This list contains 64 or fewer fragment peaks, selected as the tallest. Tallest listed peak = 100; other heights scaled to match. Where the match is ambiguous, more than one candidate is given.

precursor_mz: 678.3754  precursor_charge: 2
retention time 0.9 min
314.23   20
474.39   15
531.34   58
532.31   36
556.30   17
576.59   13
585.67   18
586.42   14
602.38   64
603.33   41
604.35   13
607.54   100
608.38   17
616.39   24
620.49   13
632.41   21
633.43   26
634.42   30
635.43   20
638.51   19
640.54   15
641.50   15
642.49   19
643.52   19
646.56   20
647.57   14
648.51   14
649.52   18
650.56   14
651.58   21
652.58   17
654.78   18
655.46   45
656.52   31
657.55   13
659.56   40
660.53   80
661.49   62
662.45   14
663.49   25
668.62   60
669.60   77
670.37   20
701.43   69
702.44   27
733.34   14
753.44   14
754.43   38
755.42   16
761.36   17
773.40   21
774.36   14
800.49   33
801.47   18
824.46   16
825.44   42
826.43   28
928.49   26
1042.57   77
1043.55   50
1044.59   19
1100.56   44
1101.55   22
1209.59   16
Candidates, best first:
1) AAIGDQVVAGDIVK | 99%
Theoretical neutral mass: 1354.7456 Da
Precursor error: -6.9 ppm
Matched intensity: 44%
Bond coverage: 10 of 13
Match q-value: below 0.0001
Precursor neutral mass: 1354.736 Da
Order not fixed by the main ion series: D11-V13
Fragment ions:
m/z 474.39: y4
m/z 531.34: y5
m/z 602.38: y6
m/z 701.43: y7
m/z 800.49: y8
m/z 928.49: y9
m/z 1043.55: y10
m/z 1100.56: y11
m/z 607.54: y12²⁺
m/z 556.30: b6
m/z 655.46: b7
m/z 754.43: b8
m/z 825.44: b9
m/z 1209.59: b13
m/z 669.60: precursor-H2O²⁺
m/z 702.44: y7 M+1
m/z 755.42: b8 M+1
m/z 801.47: y8 M+1
m/z 826.43: b9 M+1
m/z 1044.59: y10 M+1
m/z 1101.55: y11 M+1

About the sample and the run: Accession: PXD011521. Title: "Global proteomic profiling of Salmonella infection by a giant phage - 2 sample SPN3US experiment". Digest: trypsin. Instrument: LTQ Orbitrap Velos. Fragment tolerance: 0.5 m/z.